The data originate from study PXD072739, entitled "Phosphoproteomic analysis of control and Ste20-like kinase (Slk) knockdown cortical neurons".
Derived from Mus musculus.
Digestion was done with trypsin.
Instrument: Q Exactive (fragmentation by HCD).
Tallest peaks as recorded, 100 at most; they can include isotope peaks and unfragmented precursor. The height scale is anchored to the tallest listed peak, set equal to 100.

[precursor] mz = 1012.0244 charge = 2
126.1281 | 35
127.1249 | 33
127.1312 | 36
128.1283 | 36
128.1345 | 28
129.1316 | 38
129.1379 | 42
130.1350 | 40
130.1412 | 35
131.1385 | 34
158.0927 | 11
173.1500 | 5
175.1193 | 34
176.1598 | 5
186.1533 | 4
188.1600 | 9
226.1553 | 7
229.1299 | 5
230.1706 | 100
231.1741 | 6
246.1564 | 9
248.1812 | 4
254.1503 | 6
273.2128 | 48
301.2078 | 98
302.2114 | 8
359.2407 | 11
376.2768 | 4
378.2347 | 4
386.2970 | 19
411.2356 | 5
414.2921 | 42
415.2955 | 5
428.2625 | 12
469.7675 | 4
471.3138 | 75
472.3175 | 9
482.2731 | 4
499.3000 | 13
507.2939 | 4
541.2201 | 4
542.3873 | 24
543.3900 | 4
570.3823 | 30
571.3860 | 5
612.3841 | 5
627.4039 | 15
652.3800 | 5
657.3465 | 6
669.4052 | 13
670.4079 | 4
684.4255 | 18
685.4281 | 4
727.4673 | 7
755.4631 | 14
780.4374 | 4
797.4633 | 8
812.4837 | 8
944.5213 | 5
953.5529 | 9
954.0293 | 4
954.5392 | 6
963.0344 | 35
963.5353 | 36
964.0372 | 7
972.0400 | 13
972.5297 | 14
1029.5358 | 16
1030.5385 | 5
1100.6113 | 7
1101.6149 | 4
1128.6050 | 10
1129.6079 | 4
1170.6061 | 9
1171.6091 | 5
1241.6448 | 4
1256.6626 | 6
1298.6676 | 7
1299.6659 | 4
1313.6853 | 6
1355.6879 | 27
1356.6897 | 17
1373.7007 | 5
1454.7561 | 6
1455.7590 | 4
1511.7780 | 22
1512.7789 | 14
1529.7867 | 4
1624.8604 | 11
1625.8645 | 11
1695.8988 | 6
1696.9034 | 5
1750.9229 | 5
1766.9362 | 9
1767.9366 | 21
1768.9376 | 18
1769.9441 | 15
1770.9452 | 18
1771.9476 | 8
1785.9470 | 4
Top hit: [+229.1629]-ALGVGGAGC[+57.0215]GVQGLAS[+79.9663]LAR (prob. 99%)
Molecular formula: C79[13C]4H145N25[15N]O28PS | Calculated mass: 2022.0285 Da | Mass error: +2.9 ppm | Protein match: F-box only protein 41 (Fbxo41, Q6NS60) | Taxon: Mus musculus | Neutral mass: 2022.034 Da | Order taken from the database: C9-G10, L14-S16
Assigned peaks: 126.1281 reporter | 127.1249 reporter | 127.1312 reporter | 128.1283 reporter | 128.1345 reporter | 129.1316 reporter | 129.1379 reporter | 130.1350 reporter | 130.1412 reporter | 131.1385 reporter | 158.0927 y(1)-NH3 | 175.1193 y(1) | 229.1299 y(2)-NH3 | 230.1706 cleaved tag | 231.1741 cleaved tag+i | 246.1564 y(2) | 273.2128 a(1) | 301.2078 b(1) | 302.2114 b(1)+i | 359.2407 y(3) | 386.2970 a(2) | 414.2921 b(2) | 415.2955 b(2)+i | 428.2625 y(4)-H3PO4 | 471.3138 b(3) | 472.3175 b(3)+i | 499.3000 y(5)-H3PO4 | 542.3873 a(4) | 543.3900 a(4)+i | 570.3823 b(4) | 571.3860 b(4)+i | 612.3841 y(6)-H3PO4 | 627.4039 b(5) | 669.4052 y(7)-H3PO4 | 670.4079 y(7)-H3PO4+i | 684.4255 b(6) | 685.4281 b(6)+i | 727.4673 a(7) | 755.4631 b(7) | 797.4633 y(8)-H3PO4 | 812.4837 b(8) | 953.5529 y(10)-H3PO4 | 963.0344 p-H3PO4^2 | 963.5353 p-H3PO4^2+i | 964.0372 p-H3PO4^2+2i | 1029.5358 b(10) | 1030.5385 b(10)+i | 1100.6113 a(11) | 1101.6149 a(11)+i | 1128.6050 b(11) | 1129.6079 b(11)+i | 1170.6061 y(12)-H3PO4 | 1171.6091 y(12)-H3PO4+i | 1241.6448 y(13)-H3PO4 | 1256.6626 b(12) | 1298.6676 y(14)-H3PO4 | 1299.6659 y(14)-H3PO4+i | 1313.6853 b(13) | 1355.6879 y(15)-H3PO4 | 1356.6897 y(15)-H3PO4+i | 1454.7561 y(16)-H3PO4 | 1455.7590 y(16)-H3PO4+i | 1511.7780 y(17)-H3PO4 | 1512.7789 y(17)-H3PO4+i | 1624.8604 y(18)-H3PO4 | 1625.8645 y(18)-H3PO4+i